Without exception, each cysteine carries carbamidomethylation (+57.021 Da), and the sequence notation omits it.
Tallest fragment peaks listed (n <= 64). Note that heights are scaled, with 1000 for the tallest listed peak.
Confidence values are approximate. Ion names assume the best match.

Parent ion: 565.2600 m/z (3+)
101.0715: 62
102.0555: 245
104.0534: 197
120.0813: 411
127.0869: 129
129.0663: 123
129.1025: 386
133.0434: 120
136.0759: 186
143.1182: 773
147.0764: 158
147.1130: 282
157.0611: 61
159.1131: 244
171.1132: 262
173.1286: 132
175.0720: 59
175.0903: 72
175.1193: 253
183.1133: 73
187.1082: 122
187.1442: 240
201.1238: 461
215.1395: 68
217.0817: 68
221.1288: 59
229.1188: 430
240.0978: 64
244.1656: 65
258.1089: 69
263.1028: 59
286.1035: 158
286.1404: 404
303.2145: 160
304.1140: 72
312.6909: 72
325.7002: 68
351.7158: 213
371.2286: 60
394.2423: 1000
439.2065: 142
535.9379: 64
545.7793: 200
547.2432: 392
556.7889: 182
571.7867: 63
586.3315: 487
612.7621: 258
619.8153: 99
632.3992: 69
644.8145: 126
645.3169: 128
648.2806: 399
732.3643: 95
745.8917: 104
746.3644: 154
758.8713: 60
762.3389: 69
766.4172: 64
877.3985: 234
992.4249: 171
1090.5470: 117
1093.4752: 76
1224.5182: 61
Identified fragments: y1 +R at 175.1193, y2 +K at 303.2145, y5 +PGE at 586.3315, y6 +C at 746.3644, y7 +M at 877.3985, y7^2 at 439.2065, y8 +D at 992.4249, y9 +T at 1093.4752, y9^2 at 547.2432, y10 +M at 1224.5182, y10^2 at 612.7621, y11^2 +A at 648.2806, y13^2 +DI at 762.3389, b2 +GL at 171.1132, b3 +D at 286.1404, a2 at 143.1182, Imm-E at 102.0555, Imm-M at 104.0534, Imm-C(cam) at 133.0434
Hits:
* GLDIAMTDMCPGEKR (confidence 0.99)
Monoisotopic mass: 1692.7633 Da
Bond coverage: 11 of 14
Protein's organism: Homo sapiens
Observed mass: 1692.758 Da

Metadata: Taxon: Homo sapiens. Proteolysis was carried out with trypsin. Peptides were fragmented with HCD.